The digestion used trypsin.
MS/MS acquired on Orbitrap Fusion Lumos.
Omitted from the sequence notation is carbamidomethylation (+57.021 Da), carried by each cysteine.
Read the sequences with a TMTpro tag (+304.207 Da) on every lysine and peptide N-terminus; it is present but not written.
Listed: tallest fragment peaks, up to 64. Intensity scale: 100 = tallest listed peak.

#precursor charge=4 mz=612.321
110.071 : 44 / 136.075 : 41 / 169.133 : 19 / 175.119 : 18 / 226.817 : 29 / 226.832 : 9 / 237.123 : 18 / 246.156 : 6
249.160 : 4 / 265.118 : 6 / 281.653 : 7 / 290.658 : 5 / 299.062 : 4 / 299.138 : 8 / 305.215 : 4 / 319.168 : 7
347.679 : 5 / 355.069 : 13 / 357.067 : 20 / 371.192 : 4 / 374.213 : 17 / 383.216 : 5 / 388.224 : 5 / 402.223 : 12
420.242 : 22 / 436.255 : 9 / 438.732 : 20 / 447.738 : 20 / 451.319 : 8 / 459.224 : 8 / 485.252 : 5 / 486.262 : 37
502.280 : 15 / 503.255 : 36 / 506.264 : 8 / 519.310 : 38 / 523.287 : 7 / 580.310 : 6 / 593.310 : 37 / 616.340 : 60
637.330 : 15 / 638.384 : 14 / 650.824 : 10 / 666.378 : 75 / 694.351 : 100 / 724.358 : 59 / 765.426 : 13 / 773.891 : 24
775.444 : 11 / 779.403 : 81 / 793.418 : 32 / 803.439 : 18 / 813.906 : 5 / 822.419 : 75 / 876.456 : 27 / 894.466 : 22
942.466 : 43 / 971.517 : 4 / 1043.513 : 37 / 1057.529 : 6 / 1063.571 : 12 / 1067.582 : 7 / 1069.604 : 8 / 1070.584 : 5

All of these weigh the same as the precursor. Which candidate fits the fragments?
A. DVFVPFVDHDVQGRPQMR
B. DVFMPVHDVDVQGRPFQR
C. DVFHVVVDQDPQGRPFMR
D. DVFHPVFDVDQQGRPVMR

D - DVFHPVFDVDQQGRPVMR.

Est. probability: 99%
Peaks accounted for: 822.42 y14^2+; 666.38 b3; 724.36 y12^2+; 110.07 immonium H; 519.31 b2; 593.31 y10^2+; 486.26 y8^2+; 773.89 y13^2+; 420.24 b1; 175.12 y1; 803.44 b4; 502.28 y4; 638.38 a3; 402.22 b4^2+; 775.44 a4; 650.82 y11^2+; 459.22 int(PVFD); 485.25 y4-NH3; 813.91 y14-NH3^2+; 305.22 tag ion; 971.52 y8
Further peaks fit a co-eluting peptide: MSGGGVTYYLEQAR (3+), giving 246.16 y2; 374.21 y3; 503.26 y4; 523.29 b2; 580.31 b3; 616.34 y5; 637.33 b4; 694.35 b5; 779.40 y6; 793.42 b6; 894.47 b7; 942.47 y7; 1043.51 y8; 1057.53 b8